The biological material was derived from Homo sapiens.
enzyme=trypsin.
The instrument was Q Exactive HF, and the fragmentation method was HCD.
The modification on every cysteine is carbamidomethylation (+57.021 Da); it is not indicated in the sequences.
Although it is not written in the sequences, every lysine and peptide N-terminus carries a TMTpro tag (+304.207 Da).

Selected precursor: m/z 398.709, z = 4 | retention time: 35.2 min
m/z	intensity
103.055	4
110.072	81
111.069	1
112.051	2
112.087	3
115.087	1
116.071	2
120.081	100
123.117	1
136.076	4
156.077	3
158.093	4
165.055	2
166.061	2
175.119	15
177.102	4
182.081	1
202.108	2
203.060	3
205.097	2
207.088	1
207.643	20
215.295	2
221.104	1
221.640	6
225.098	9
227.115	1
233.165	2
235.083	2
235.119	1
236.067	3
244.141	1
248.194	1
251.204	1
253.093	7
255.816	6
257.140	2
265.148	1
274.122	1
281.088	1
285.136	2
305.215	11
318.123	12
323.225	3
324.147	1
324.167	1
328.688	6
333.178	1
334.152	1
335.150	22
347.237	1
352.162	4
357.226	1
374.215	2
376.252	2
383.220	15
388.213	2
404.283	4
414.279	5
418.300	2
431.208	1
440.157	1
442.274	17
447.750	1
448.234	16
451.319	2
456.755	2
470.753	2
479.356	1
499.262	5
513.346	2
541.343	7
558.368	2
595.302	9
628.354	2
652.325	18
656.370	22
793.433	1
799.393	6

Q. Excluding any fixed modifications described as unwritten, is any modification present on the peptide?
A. No modification to report.

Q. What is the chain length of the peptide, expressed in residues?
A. 10 residues long.

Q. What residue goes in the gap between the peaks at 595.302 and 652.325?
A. Measured gap 57.023 versus residue mass 57.021: a match to glycine (G).

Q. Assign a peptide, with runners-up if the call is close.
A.
- HVDHFGFICR | 0.99

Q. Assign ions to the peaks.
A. imm H at 110.07, imm R-NH3 at 112.09, imm F at 120.08, y1-NH3 at 158.09, y1 at 175.12, internal FG-CO at 177.10, internal FG at 205.10, b1(2+) at 221.64, internal DH-CO at 225.10, internal DH at 253.09, internal HF-CO at 257.14, b4(3+) at 265.15, internal IC at 274.12, internal HF at 285.14, intact tag at 305.22, y2-NH3 at 318.12, b3(2+) at 328.69, b6(3+) at 333.18, y2 at 335.15, internal VDH at 352.16, b4-H2O(2+) at 388.21, a1 at 414.28, y3-NH3 at 431.21, b1 at 442.27, y3 at 448.23, b5(2+) at 470.75, b6(2+) at 499.26, a2 at 513.35, b2 at 541.34, y4 at 595.30, y5 at 652.33, b3 at 656.37, b4 at 793.43, y6 at 799.39

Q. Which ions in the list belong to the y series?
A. y1, y2, y3, y4, y5 and y6.

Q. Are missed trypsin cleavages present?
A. It has none.